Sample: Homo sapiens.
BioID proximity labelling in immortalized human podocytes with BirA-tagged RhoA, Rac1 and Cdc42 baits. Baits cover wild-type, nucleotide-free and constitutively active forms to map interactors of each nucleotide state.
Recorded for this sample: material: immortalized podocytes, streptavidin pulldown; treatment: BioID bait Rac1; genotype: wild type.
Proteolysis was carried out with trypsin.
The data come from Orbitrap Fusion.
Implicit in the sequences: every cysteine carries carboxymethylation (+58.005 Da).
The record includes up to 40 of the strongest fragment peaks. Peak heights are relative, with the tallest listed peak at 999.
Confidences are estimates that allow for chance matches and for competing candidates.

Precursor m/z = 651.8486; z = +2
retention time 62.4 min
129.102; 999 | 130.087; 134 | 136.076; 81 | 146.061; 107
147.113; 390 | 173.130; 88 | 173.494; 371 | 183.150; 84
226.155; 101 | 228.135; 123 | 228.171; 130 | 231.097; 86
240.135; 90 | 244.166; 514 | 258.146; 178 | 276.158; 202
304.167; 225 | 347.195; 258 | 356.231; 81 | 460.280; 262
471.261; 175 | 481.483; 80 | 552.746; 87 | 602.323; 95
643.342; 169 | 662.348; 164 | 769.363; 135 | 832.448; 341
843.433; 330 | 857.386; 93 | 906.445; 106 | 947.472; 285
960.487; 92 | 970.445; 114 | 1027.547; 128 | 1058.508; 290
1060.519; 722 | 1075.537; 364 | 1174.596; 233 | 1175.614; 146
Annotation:
  147.113 y1 +K
  276.158 y2 +E
  347.195 y3 +A
  460.280 y4 +I
  662.348 y6 +SD
  832.448 y8 +GL
  947.472 y9 +D
  1075.537 y10 +Q
  1174.596 y11 +V
  228.171 b2 +KV
  356.231 b3 +Q
  471.261 b4 +D
  843.433 b8
  1027.547 b10 +IA
  129.102 y1-H2O
  130.087 y1-NH3
  258.146 y2-H2O
  1058.508 y10-NH3
  643.342 prec-NH3^2
  228.135 VQ internal
Likeliest peptide: KVQDGLSDIAEK (very strong, 99%)
Elemental formula: C55H95N15O21; Bond coverage: 9 of 11; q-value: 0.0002; Protein match: Transcriptional regulator ATRX (ATRX, P46100); Location: 956-967; Protein's organism: Homo sapiens; Observed mass: 1301.683 Da; Order not shown by the fragments: G5-L6, S7-D8